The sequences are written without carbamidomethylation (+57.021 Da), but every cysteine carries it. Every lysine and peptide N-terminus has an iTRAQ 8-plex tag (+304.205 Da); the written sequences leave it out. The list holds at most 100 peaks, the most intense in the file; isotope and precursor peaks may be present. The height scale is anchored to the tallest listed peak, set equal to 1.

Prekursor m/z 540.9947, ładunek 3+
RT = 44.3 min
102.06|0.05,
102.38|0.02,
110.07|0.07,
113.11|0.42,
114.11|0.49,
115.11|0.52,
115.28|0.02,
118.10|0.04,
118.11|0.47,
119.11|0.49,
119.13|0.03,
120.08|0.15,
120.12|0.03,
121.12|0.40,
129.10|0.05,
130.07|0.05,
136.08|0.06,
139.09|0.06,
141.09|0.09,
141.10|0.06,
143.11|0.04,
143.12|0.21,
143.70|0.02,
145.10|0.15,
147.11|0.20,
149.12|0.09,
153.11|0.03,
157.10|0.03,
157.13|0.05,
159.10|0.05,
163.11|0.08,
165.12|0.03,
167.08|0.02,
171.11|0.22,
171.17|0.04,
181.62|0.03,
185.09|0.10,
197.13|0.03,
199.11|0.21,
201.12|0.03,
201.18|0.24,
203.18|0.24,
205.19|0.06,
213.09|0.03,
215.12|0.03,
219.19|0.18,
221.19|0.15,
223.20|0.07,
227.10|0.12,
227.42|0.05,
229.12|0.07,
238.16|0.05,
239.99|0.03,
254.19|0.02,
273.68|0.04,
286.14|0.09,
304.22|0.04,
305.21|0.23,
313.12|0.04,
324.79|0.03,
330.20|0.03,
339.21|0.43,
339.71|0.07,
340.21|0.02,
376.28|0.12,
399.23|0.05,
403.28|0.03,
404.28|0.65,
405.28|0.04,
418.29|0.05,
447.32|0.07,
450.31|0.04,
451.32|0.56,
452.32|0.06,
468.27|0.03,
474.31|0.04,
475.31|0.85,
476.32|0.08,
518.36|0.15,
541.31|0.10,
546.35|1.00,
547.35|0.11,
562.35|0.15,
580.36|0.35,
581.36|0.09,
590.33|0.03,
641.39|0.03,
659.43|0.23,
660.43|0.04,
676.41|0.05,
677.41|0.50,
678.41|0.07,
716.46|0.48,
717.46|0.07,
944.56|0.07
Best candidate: VAALGLDPEK (99%)
Modified residues: only the fixed ones; Chemical formula: C59[13C]14H125N17[15N]2O21; Calculated monoisotopic mass: 1619.9708 Da; Error: -5.2 ppm; Matched intensity: 75%; Bond coverage: 8 of 9; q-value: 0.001; Species: Capra hircus; Measured neutral mass: 1619.962 Da; Residues the ladder does not order: L6-D7
Identified fragments: 546.35 b3, 475.31 b2, 404.28 b1, 451.32 y1, 115.11 reporter ion, 677.41 y3, 114.11 reporter ion, 119.11 reporter ion, 716.46 b5, 118.11 reporter ion, 339.21 y3++, 113.11 reporter ion, 121.12 reporter ion, 580.36 y2, 659.43 b4, 305.21 tag ion, 171.11 LG internal, 143.12 LG-CO internal, 199.11 PE-CO internal, 562.35 y2-H2O, 518.36 a3, 376.28 a1, 227.10 PE internal, 547.35 b3 iso1, 286.14 GLD internal, 581.36 y2 iso1, 476.32 b2 iso1, 717.46 b5 iso1, 447.32 a2, 944.56 b7, 678.41 y3 iso1, 229.12 LD internal, 339.71 y3++ iso1, 452.32 y1 iso1, 102.06 imm(E), 405.28 b1 iso1, 118.10 reporter ion, 660.43 b4 iso1, 330.20 y3-H2O++, 120.12 reporter ion, 340.21 y3++ iso2

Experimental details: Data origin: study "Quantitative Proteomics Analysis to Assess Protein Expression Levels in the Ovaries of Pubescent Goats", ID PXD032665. In terms of species, the sample is from Capra hircus. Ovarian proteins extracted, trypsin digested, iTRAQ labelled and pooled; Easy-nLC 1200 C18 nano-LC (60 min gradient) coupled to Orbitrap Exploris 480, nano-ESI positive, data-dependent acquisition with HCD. Sample details: strain: Anhui white goat; material: ovary; itraq mix: prepubertal and pubertal ovaries. Protease: trypsin.